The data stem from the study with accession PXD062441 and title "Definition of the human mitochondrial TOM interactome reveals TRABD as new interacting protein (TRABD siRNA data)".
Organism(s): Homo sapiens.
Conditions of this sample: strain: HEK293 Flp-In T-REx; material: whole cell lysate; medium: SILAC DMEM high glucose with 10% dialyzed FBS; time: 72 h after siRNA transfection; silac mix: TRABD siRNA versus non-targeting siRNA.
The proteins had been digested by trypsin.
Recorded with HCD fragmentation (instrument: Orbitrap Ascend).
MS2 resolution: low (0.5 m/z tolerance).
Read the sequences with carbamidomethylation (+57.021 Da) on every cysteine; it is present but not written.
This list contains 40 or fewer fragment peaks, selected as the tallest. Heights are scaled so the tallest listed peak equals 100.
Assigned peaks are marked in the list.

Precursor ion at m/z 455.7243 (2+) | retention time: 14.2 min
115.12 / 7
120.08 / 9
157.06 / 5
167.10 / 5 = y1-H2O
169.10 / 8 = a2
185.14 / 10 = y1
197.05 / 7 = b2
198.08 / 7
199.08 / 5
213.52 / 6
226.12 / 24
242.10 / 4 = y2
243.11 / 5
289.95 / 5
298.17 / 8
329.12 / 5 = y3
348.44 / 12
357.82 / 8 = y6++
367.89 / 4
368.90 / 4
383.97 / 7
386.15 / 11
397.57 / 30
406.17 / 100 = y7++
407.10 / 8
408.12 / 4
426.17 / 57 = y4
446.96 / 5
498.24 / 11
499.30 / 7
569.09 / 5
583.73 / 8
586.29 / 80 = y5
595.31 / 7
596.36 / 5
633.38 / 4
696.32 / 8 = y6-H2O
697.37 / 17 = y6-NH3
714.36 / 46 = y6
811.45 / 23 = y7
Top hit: VPQCPSGR[+10.0083]
Posterior probability: 99%
PTMs: a heavy SILAC label on R8 | Formula: C30[13C]6H61N9[15N]4O12S | Intensity explained: 64% | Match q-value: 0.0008 | Protein match: Proteasomal ubiquitin receptor ADRM1 (ADRM1, Q16186) | Position in protein: 85-92 | Precursor neutral mass: 909.434 Da | Order not fixed by the main ion series: none